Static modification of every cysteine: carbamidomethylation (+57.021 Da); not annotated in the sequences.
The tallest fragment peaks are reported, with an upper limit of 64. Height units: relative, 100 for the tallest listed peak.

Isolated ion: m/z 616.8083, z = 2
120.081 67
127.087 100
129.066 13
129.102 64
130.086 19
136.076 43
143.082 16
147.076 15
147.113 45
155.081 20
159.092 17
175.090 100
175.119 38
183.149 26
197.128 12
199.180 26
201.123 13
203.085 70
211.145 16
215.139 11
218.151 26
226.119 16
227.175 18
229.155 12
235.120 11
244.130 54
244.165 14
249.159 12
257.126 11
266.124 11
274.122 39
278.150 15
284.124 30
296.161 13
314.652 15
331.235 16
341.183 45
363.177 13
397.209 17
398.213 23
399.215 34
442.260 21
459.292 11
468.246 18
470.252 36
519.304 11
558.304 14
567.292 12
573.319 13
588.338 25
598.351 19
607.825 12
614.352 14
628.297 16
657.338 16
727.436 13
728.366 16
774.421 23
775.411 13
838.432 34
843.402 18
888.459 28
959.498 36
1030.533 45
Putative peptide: AMAANWEQLAK
Probability: 0.99
Alternative assignments: nothing close
Modifications: none; Precursor mass error: +0.1 ppm; Intensity explained: 36%; Cleavages seen: 9 of 10; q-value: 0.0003; Neutral mass: 1231.602 Da
Peak identities: 147.11 y1, 218.15 y2, 331.24 y3, 459.29 y4, 588.34 y5, 774.42 y6, 888.46 y7, 959.50 y8, 1030.53 y9, 203.09 b2, 274.12 b3, 129.10 y1-H2O, 130.09 y1-NH3, 201.12 y2-NH3, 175.09 a2, 257.13 int(AAN), 159.09 imm W

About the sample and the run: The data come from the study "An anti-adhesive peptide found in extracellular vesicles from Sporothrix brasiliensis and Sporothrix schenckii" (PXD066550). The sample is from Sporothrix sp. Peptides were generated by digestion with trypsin. Instrument used: Orbitrap Exploris 480. Fragmentation used: HCD.